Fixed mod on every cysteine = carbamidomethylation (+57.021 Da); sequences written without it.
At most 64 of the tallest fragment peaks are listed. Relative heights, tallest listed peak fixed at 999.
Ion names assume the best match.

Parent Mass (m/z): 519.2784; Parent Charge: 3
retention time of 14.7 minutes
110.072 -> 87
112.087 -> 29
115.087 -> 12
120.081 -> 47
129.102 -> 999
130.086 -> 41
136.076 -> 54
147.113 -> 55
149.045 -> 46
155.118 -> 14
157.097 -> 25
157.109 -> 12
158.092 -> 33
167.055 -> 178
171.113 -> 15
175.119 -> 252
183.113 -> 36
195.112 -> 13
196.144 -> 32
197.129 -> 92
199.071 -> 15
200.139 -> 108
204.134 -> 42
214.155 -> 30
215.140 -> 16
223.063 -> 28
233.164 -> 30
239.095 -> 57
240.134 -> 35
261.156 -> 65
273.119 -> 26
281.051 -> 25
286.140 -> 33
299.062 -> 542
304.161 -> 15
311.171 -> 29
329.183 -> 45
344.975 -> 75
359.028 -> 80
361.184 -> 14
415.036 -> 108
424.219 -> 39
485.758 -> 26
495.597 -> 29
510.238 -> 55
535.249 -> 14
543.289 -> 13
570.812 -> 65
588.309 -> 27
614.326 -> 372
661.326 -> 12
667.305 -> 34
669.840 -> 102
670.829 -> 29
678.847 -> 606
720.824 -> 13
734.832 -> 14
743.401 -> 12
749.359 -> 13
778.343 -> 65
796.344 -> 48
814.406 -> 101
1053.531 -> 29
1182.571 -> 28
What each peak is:
* 112.09 = immonium R-NH3
* 157.11 = y1-H2O
* 158.09 = y1-NH3
* 175.12 = y1
* 183.11 = b2-NH3
* 200.14 = b2
* 273.12 = y2-NH3
* 286.14 = int(VAD)
* 311.17 = b3-H2O
* 329.18 = b3
* 361.18 = y3
* 485.76 = y8^2
* 495.60 = y13^3
* 570.81 = y10^2
* 588.31 = y5
* 614.33 = y11^2
* 669.84 = y12-H2O^2
* 678.85 = y12^2
* 814.41 = y7
Proposed sequence: AKESGLRPEQVADR
Probability: 99%
Competing matches: n/a
Calculated mass: 1554.8114 Da
Mass error: +1.3 ppm
Bonds covered: 9 of 13
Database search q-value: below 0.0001
Protein: Glu/Leu/Phe/Val dehydrogenase family protein (MXAN_1074, Q1DDD9)
Organism: Myxococcus xanthus
Neutral mass: 1554.813 Da
Stretches of unproven order: G5-L6, P8-E9, Q10-V11, A12-D13

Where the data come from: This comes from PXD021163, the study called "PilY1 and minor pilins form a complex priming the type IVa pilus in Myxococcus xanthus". Taxon: Myxococcus xanthus DK 1622. Conditions of this sample: strain: DK1622 derivative. Proteins were proteolysed with trypsin. The measurements were made on Q Exactive.